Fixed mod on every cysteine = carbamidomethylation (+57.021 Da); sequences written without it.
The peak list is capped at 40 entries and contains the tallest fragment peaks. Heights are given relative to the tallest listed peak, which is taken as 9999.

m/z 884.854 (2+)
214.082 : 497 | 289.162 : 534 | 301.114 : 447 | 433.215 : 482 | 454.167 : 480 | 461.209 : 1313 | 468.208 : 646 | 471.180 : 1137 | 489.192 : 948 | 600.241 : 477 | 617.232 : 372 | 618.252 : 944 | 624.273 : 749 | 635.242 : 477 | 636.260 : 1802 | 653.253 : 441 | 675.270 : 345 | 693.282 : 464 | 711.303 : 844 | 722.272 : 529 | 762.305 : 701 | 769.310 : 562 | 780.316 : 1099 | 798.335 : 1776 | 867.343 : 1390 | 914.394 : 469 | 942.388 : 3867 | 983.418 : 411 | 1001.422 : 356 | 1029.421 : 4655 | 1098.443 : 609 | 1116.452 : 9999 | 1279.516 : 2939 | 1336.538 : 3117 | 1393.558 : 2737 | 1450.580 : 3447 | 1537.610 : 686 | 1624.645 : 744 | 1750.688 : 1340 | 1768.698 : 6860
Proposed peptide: GSSSGGGYSSGSSSYGS(+27.99)GGR (0.85)
PTMs: formylation on S17; Formula: C68H101N23O33; Monoisotopic mass: 1767.6932 Da; Backbone bonds with an ion: 14 of 19; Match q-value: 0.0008; Protein: Keratin, type II cytoskeletal 2 epidermal (KRT2, P35908); Taxon: Homo sapiens; Precursor neutral mass: 1767.693 Da
Explained peaks: y12 = 1116.452, precursor = 1768.698, y11 = 1029.421, y10 = 942.388, y16 = 1450.580, y14 = 1336.538, y13 = 1279.516, y15 = 1393.558, y8 = 798.335, y5 = 461.209, y7 = 711.303, y6 = 624.273, y18 = 1624.645, y17 = 1537.610, y12-H2O = 1098.443, y17++ = 769.310, y3 = 289.162, b9-H2O = 722.272, b3-H2O = 214.082, b8-H2O = 635.242, b4-H2O = 301.114, b8 = 653.253

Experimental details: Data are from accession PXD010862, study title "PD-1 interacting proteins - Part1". In terms of species, the sample is from Mus musculus. The protease here was trypsin. Analysis was carried out on Orbitrap Fusion Lumos. Fragment m/z values are singly charged equivalents where a charge could be assigned, and as recorded otherwise.